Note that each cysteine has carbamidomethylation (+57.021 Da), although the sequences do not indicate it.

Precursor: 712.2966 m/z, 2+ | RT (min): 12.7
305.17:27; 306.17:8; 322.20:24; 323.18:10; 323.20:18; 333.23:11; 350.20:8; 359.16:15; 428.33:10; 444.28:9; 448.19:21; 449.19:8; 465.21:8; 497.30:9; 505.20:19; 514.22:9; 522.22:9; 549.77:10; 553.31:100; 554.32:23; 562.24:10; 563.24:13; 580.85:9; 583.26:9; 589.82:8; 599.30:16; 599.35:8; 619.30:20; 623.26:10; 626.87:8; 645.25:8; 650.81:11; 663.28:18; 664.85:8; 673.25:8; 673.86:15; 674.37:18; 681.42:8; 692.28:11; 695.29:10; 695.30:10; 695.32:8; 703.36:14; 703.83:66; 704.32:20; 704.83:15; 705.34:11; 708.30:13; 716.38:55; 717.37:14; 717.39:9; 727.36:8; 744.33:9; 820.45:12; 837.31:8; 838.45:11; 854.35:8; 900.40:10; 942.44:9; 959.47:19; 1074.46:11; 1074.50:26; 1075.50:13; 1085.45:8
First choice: WYDNEYGYSAR - high, 99%
Monoisotopic mass: 1422.5840 Da | Precursor error: -3.8 ppm | Intensity explained: 40% | From protein: Glyceraldehyde-3-phosphate dehydrogenase 1 (TDH1, P00360) | Taxon: Saccharomyces cerevisiae | Measured neutral mass: 1422.579 Da | Cleavage: one end was not made by the enzyme | Residues whose order the peaks leave open: N4-E5, G7-Y8, S9-R11
Peak assignments:
m/z 322.20: a(2)
m/z 333.23: y(3)
m/z 350.20: b(2)
m/z 465.21: b(3)
m/z 553.31: y(5)
m/z 554.32: y(5) 13C
m/z 562.24: b(4)-NH3
m/z 619.30: y(10)²⁺
m/z 703.36: precursor-H2O²⁺
m/z 708.30: b(5)
m/z 716.38: y(6)
m/z 717.37: y(6) 13C
m/z 854.35: b(6)-NH3
m/z 900.40: a(7)
m/z 942.44: y(8)-NH3
m/z 959.47: y(8)
m/z 1074.50: y(9)
m/z 1075.50: y(9) 13C

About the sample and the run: Source species: Saccharomyces cerevisiae. Sample details: strain: BY4741; material: isolated vacuoles; genotype: wild type; time: stationary phase. Proteolytic enzyme: trypsin. Fragment m/z values are accurate only to about 0.5.